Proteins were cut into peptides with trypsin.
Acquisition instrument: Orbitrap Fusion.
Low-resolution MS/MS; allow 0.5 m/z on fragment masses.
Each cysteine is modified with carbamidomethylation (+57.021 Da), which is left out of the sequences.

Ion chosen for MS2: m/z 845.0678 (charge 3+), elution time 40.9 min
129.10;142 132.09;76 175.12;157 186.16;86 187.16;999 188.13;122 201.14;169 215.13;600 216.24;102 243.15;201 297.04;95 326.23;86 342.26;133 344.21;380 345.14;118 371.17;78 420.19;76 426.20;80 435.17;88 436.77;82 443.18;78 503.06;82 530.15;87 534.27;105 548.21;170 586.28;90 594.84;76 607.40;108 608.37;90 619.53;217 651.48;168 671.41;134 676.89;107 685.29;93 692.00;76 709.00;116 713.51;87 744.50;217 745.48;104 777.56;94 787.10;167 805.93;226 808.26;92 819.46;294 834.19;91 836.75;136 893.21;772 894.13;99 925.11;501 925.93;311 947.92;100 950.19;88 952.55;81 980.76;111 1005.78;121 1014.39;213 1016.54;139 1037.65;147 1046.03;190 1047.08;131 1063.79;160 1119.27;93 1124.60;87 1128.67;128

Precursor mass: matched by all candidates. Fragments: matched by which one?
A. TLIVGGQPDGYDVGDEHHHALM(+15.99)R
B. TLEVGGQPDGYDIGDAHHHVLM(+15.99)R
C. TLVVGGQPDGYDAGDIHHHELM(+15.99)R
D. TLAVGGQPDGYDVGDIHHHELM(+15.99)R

B, that is, TLEVGGQPDGYDIGDAHHHVLM(+15.99)R.

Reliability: high
Identified fragments: 175.12: y(1) | 435.17: y(3) | 534.27: y(4) | 671.41: y(5) | 1016.54: y(8) | 594.84: y(10) 2+ | 651.48: y(11) 2+ | 709.00: y(12) 2+ | 925.11: y(16) 2+ | 1046.03: y(19) 2+ | 215.13: b(2) | 344.21: b(3) | 443.18: b(4) | 685.29: b(7) | 326.23: b(3)-H2O | 426.20: b(4)-NH3 | 187.16: a(2)